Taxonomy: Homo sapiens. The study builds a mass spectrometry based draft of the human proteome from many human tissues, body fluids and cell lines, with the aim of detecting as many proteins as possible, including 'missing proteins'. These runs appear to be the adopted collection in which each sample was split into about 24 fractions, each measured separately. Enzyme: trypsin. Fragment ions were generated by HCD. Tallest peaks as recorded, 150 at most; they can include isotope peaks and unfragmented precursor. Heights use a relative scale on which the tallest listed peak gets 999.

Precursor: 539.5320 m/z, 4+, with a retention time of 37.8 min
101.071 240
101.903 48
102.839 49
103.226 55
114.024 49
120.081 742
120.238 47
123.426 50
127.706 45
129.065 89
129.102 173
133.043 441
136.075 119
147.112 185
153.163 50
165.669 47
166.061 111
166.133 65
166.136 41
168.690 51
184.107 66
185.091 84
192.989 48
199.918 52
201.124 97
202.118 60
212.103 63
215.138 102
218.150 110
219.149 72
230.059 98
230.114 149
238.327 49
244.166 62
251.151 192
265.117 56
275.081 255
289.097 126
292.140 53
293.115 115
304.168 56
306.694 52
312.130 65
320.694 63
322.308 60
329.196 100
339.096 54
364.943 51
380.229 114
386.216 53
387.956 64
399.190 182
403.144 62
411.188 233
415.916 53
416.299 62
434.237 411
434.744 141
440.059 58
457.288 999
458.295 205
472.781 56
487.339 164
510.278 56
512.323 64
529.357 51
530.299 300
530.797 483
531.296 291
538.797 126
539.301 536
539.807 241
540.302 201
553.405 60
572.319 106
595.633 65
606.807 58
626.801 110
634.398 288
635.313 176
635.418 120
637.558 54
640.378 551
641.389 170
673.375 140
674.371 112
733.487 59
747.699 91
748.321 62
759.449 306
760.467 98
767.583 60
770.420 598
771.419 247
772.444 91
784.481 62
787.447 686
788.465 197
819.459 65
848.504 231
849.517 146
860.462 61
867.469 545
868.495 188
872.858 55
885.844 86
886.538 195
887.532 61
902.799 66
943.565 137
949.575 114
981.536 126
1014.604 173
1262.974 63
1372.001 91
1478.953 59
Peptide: LERIQFVGAC(cam)NPPTDPGRK
Conf.: 99%
Close rivals: n/a
Modifications: carbamidomethylation on C10; Formula: C93H151N29O28S; Calculated monoisotopic mass: 2154.1004 Da; Mass error: -0.7 ppm; Bond coverage: 10 of 18; Source protein: Cytoplasmic dynein 1 heavy chain 1 (DYNC1H1, Q14204); Protein positions: 2703-2721; Protein's organism: Homo sapiens; Neutral mass: 2154.099 Da; Residues whose order the peaks leave open: L1-I4, G8-N11, P16-R18
Assignments:
m/z 101.07: imm Q
m/z 120.08: imm F
m/z 129.10: y1-H2O+
m/z 133.04: imm C(cam)
m/z 147.11: y1+
m/z 215.14: a2+
m/z 289.10: internal GAC(cam)
m/z 304.17: internal FVG
m/z 320.69: b5++
m/z 411.19: internal PPTD
m/z 434.24: y8++
m/z 457.29: y4+
m/z 458.30: y4+ 13C
m/z 512.32: b4+
m/z 572.32: y5+
m/z 626.80: y12-NH3++
m/z 635.31: y12++
m/z 640.38: b5+
m/z 673.38: y6+
m/z 759.45: a6+
m/z 770.42: y7+
m/z 771.42: y7+ 13C
m/z 787.45: b6+
m/z 867.47: y8+
m/z 868.50: b7-H2O+